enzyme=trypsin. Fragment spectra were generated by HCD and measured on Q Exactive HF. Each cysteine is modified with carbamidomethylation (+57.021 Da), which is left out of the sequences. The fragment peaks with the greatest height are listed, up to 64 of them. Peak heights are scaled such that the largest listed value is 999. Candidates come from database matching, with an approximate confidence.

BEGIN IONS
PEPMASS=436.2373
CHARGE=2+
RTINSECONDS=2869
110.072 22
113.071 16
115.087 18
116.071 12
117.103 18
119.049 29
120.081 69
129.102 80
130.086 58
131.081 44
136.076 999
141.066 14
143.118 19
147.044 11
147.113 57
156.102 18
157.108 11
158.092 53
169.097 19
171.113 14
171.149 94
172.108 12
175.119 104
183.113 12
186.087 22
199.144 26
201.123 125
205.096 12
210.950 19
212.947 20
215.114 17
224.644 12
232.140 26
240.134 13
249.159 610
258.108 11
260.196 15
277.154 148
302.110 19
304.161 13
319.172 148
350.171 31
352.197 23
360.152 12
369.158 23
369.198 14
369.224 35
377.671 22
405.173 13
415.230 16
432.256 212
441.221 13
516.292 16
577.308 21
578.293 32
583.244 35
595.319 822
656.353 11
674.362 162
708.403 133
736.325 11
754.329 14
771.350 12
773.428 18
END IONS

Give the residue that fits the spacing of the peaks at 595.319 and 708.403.
It works out to 113.084, which fits leucine or isoleucine (L/I) (residue mass 113.084).

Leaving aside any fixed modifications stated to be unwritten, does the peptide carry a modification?
No modification to report.

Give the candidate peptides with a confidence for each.
YLYLSGR
Match probability: 99%

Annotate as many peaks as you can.
136.076 is immonium Y, 157.108 is y1-H2O, 158.092 is y1-NH3, 175.119 is y1, 183.113 is int(LS-H2O), 201.123 is int(LS), 215.114 is y2-NH3, 232.140 is y2, 249.159 is a2, 277.154 is b2, 319.172 is y3, 415.230 is y4-NH3, 432.256 is y4, 577.308 is y5-H2O, 578.293 is y5-NH3, 595.319 is y5, 708.403 is y6

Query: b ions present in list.
b2.

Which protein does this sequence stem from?
Stearoyl-[acyl-carrier-protein] 9-desaturase 7, chloroplastic (FAB2, O22832, Arabidopsis thaliana), residues 191 to 197; it is shared, with other genes numbering 19.